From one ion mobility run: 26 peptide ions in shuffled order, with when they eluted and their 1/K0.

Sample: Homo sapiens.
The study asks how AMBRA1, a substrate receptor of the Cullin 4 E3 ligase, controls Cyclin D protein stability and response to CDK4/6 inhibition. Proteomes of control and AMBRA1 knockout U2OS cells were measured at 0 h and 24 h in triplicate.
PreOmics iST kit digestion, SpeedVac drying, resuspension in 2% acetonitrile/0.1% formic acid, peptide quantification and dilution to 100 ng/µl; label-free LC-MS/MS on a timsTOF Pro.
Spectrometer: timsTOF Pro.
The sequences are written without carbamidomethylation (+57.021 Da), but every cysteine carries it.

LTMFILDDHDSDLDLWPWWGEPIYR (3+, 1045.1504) RT 41.3 min; 1/K0 = 1.035
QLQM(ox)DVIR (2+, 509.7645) RT 9.7 min; 1/K0 = 0.881
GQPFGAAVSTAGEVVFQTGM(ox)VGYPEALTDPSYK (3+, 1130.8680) RT 32.4 min; 1/K0 = 1.156
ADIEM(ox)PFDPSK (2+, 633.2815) RT 15.2 min; 1/K0 = 0.916
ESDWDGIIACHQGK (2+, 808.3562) RT 16.8 min; 1/K0 = 1.080
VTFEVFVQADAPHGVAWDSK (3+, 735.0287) RT 26.6 min; 1/K0 = 0.912
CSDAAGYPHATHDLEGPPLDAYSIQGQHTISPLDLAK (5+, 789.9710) RT 25.1 min; 1/K0 = 1.017
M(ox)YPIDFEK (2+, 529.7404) RT 16.6 min; 1/K0 = 0.891
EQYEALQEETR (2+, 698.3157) RT 10.6 min; 1/K0 = 0.969
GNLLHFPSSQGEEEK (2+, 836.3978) RT 16.1 min; 1/K0 = 1.059
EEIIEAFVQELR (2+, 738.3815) RT 33.1 min; 1/K0 = 0.989
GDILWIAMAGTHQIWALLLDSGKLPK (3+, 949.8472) RT 46.3 min; 1/K0 = 1.192
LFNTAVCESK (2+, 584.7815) RT 12.0 min; 1/K0 = 0.893
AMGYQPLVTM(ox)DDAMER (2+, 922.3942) RT 20.6 min; 1/K0 = 1.114
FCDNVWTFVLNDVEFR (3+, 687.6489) RT 38.3 min; 1/K0 = 0.950
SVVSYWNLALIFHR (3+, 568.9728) RT 33.8 min; 1/K0 = 0.857
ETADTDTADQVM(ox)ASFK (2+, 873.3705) RT 14.5 min; 1/K0 = 1.078
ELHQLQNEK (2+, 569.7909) RT 0.5 min; 1/K0 = 0.888
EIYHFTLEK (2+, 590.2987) RT 17.0 min; 1/K0 = 0.920
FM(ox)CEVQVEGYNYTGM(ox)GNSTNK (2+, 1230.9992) RT 17.5 min; 1/K0 = 1.251
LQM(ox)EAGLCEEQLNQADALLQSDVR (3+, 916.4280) RT 26.2 min; 1/K0 = 1.027
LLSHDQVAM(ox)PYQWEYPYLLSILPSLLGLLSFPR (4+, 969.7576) RT 47.1 min; 1/K0 = 1.157
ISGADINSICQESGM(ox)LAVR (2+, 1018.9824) RT 21.3 min; 1/K0 = 1.172
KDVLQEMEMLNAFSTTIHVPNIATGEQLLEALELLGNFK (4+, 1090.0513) RT 46.9 min; 1/K0 = 1.091
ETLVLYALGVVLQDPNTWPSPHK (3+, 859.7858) RT 39.5 min; 1/K0 = 1.084
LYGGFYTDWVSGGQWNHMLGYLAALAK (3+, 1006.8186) RT 41.8 min; 1/K0 = 1.074